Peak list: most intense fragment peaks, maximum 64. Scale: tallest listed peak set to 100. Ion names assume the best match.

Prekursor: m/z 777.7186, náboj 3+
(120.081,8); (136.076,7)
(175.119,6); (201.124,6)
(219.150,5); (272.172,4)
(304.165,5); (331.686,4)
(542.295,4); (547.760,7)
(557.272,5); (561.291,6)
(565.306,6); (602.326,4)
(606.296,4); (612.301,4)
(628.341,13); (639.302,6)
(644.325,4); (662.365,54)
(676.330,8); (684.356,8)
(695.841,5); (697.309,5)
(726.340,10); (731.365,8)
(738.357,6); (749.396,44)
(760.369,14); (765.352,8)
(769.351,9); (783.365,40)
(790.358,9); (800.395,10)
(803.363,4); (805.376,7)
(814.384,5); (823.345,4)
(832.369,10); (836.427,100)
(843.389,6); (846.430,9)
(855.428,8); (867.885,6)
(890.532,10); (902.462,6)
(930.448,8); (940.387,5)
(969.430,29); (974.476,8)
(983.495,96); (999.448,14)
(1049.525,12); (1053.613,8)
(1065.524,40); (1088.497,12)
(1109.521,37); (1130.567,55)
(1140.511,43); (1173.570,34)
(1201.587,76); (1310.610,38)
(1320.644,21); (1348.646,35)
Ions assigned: {"y1": 175.119, "y5": 565.306, "y6": 662.365, "y6++": 331.686, "y7": 749.396, "y8": 836.427, "y9": 983.495, "y10": 1130.567, "y21++": 1109.521, "b2": 201.124, "b8": 855.428, "b12": 1201.587, "b13": 1348.646, "y16-NH3++": 843.389, "b6-NH3": 612.301, "b11-NH3++": 557.272, "b15-NH3++": 783.365, "internal-FVG": 304.165, "imm F": 120.081}
Likeliest peptide: ISSANRPETSSAFFSSPSFVGR (confidence 0.90)
Theoretical neutral mass: 2330.1291 Da
Intensity explained: 54%
Protein's organism: Toxoplasma gondii
Precursor neutral mass: 2330.134 Da
Order not fixed by the main ion series: S3-E8, T9-A12, S18-G21

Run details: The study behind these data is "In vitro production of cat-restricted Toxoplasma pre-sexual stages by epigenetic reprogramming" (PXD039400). Species listed for the study: Homo sapiens and Toxoplasma gondii RH. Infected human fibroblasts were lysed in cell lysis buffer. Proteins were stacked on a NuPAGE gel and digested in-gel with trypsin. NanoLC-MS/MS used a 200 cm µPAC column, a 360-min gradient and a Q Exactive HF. Digestion was done with trypsin. The measurements were made on Q Exactive HF.